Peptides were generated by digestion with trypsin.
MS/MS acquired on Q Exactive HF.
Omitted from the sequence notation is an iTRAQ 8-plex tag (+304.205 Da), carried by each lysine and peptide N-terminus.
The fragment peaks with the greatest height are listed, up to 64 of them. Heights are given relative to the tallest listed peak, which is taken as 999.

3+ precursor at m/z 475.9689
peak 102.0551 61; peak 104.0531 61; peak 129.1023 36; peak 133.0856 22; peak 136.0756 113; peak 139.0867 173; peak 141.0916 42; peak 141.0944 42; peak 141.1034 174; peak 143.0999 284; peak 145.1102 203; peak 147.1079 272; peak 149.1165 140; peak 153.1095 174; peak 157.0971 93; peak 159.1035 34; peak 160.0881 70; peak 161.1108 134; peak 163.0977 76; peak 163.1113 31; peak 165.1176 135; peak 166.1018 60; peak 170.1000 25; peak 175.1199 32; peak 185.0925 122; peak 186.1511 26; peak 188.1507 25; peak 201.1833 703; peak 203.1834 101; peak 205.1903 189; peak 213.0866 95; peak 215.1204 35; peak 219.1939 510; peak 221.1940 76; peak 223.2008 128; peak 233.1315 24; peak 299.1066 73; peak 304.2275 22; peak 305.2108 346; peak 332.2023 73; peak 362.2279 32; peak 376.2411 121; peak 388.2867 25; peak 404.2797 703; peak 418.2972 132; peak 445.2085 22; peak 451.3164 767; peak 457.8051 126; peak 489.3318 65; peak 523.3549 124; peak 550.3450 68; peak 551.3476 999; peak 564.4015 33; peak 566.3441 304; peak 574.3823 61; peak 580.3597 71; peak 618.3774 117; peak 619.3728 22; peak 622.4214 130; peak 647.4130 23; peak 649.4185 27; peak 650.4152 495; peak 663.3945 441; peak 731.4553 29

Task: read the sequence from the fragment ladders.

For the precursor at m/z 475.9689 in charge state 3+, the neutral mass is 1424.885 Da.

Beginning at water plus a proton (19.018), read the y ions from the C-terminus:
y1 451.3164: +432.2986 = K(+304.21)
y2 566.3441: +115.0277 = D
y3 663.3945: +97.0504 = P
Beyond the last y ion, up to the whole peptide (MH+): 762.50 = a gap, not read here

The b ladder begins at 1.007 (a proton) and is read from the N-terminus:
b1 404.2797: +403.2724 = V with the terminal +304.21
b2 551.3476: +147.0679 = F
b3 650.4152: +99.0676 = V

b 650.4152 plus y 663.3945 differs from the neutral mass plus two protons by 113.09 = L/I

Record: peptide VFVLPDK, matched; mass 1424.885 Da, calculated. The masses do not tell L from I, so that choice is not read from the ladders.

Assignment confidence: very strong, 99%
Peak assignments:
- 185.0925: int PD-CO
- 213.0866: int PD
- 305.2108: cleaved tag
- 332.2023: y3^2+
- 404.2797: b1
- 451.3164: y1
- 523.3549: a2
- 551.3476: b2
- 566.3441: y2
- 622.4214: a3
- 650.4152: b3
- 663.3945: y3